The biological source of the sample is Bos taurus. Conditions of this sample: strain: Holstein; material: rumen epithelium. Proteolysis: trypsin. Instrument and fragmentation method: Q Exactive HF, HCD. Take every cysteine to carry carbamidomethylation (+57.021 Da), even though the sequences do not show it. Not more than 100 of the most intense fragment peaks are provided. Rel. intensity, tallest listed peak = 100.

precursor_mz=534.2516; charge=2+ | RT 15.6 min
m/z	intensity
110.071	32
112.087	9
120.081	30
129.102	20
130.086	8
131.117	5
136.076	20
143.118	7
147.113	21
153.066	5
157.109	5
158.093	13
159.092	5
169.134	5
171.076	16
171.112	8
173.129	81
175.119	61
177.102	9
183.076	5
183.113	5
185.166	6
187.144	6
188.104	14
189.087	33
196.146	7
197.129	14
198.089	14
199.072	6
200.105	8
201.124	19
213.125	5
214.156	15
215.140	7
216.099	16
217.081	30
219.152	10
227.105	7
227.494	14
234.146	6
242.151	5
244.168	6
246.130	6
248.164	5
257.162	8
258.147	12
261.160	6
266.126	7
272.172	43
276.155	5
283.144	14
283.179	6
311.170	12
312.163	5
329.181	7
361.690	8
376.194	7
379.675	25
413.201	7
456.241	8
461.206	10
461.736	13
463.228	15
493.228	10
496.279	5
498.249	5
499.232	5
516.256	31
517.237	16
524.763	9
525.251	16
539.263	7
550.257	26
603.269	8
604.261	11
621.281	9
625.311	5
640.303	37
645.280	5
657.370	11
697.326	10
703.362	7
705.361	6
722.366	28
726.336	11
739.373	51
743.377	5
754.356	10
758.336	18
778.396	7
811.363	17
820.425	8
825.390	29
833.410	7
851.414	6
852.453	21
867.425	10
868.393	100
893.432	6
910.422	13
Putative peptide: SEEPEFTTK (highly likely, 90%)
Formula: C46H70N10O19; From protein: E3 SUMO-protein ligase RanBP2 (RANBP2, P48820); Location: 659-667; Species: Bos taurus; Observed mass: 1066.489 Da
Fragment ions:
a2	189.087
imm(F)	120.081
b2	217.081
y6	722.366
y1	147.113
y1-H2O	129.102
precursor-H2O++	525.251
y1-NH3	130.086
y6++	361.690
y7-H2O	833.410
b2-H2O	199.072
y7	851.414
y2	248.164
y5	625.311
y4	496.279
Apparently also in the isolation window: NTIVTSYNR, 2+, precursor 534.28. Ions: y1 175.119, b2 216.099, b3 329.181, y5 640.303, y6 739.373, y7 852.453, b8 893.432